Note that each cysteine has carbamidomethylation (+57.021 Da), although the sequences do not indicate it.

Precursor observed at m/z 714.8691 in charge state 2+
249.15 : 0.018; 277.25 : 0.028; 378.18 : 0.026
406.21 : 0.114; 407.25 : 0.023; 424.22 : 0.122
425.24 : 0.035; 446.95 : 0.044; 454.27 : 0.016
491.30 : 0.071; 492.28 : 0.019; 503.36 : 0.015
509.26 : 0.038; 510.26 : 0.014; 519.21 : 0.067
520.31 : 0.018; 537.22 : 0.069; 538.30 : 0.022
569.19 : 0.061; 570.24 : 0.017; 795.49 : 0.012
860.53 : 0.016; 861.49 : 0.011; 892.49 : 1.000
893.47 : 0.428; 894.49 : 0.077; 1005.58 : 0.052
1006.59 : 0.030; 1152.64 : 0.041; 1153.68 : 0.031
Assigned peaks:
mz,ion
249.15,a2
277.25,b2
406.21,b3-H2O
407.25,b3-H2O M+1
424.22,b3
425.24,b3 M+1
446.95,y7^2
454.27,y3
509.26,a4
519.21,b4-H2O
537.22,b4
538.30,b4 M+1
569.19,y4
570.24,y4 M+1
860.53,b7
861.49,b7 M+1
892.49,y7
893.47,y7 M+1
1005.58,y8
1006.59,y8 M+1
1152.64,y9
1153.68,y9 M+1
Possible peptides:
1) EFFIPLLDFCK 99%
Modifications: only the fixed ones
Chemical formula: C70H101N13O17S
Calculated monoisotopic mass: 1427.7159 Da
Precursor error: +5.4 ppm
Intensity explained: 90%
Bonds covered: 5 of 10
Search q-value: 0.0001
Protein's organism: Bdellovibrio bacteriovorus
Measured neutral mass: 1427.724 Da
Order not fixed by the main ion series: E1-F2, P5-L7, F9-K11

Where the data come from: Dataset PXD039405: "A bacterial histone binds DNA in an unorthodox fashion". Whole cell extracts or sucrose-gradient fractions digested with LysC/trypsin (iST PreOmics kit); nano-LC C18 with DMSO/formic acid gradients; data-dependent positive mode on Q Exactive (HCD) or LTQ Orbitrap Velos (CID); MaxQuant label-free quantification. Sample details: organism: Bdellovibrio bacteriovorus; material: cells; extract: sucrose gradient top fraction (soluble cytosolic proteins); method: LTQ Orbitrap Velos, CID, 120 min stepped gradient. Digestion protease: trypsin. Note that fragmentation was by CID. Fragment tolerance: 0.5 m/z.